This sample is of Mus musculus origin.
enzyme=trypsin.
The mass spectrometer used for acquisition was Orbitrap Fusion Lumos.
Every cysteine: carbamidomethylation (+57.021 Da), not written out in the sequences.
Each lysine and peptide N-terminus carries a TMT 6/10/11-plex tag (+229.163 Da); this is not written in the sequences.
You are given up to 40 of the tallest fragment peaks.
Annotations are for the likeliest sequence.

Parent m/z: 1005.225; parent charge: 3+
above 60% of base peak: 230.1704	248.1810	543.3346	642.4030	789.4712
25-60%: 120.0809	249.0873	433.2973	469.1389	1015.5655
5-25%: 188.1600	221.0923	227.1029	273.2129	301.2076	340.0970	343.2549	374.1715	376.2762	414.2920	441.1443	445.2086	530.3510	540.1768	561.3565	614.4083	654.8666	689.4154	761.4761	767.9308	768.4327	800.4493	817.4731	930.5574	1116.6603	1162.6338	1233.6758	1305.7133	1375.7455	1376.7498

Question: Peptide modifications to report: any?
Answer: No modification to report.

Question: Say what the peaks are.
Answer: y1 = 376.2762; y2 = 433.2973; y3 = 561.3565; y4 = 689.4154; y5 = 817.4731; y6 = 930.5574; y8 = 1116.6603; b1 = 301.2076; b2 = 414.2920; b3 = 543.3346; b4 = 642.4030; b5 = 789.4712; b7 = 1015.5655; b8 = 1162.6338; b9 = 1233.6758; b11 = 1375.7455; y5-17 = 800.4493; a1 = 273.2129; a4 = 614.4083; a5 = 761.4761; PE internal = 227.1029; FPE internal = 374.1715; PEFA internal = 445.2086; F immonium = 120.0809; whole tag = 230.1704; b11+i = 1376.7498

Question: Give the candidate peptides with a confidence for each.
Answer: ALEVFPEFAAAHSNLASVLQQQGK
Confidence: high

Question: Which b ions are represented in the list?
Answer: b1, b2, b3, b4, b5, b7, b8, b9 and b11.